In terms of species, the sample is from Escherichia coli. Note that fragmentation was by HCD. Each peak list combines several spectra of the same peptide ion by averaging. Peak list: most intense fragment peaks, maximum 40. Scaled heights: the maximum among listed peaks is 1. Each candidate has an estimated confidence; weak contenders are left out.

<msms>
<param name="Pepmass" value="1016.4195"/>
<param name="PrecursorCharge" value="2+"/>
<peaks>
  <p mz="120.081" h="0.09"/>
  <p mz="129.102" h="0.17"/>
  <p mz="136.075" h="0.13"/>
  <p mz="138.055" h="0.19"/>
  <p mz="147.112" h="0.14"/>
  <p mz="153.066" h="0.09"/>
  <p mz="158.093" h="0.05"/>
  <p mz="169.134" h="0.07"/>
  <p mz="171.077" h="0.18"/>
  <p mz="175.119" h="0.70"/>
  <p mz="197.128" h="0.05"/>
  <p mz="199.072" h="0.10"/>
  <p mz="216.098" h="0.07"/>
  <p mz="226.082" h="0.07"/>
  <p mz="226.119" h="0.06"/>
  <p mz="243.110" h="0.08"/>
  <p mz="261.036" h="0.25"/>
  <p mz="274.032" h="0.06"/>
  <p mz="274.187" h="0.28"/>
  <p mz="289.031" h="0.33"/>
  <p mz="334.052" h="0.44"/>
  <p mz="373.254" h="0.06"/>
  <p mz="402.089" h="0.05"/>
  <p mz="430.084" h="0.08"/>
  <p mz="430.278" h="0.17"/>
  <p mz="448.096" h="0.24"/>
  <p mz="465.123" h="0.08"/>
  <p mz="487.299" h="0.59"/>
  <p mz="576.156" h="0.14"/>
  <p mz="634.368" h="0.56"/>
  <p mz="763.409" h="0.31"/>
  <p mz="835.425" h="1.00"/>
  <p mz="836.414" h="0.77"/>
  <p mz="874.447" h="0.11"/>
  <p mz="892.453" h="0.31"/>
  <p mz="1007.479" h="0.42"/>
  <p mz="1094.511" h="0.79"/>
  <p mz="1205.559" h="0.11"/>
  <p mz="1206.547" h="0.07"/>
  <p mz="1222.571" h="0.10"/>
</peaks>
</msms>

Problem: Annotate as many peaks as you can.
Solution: 175.12 y1, 274.19 y2, 373.25 y3, 430.28 y4, 487.30 y5, 634.37 y6, 763.41 y7, 892.45 y8, 1007.48 y9, 1094.51 y10, 1222.57 y11, 158.09 y1-NH3, 874.45 y8-H2O, 216.10 internal-QS, 243.11 internal-NQ, 120.08 immonium F

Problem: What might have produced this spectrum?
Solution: {"M[+15.9949]RC[+57.0215]ECNQSDEEFGGVVR": "almost certain"}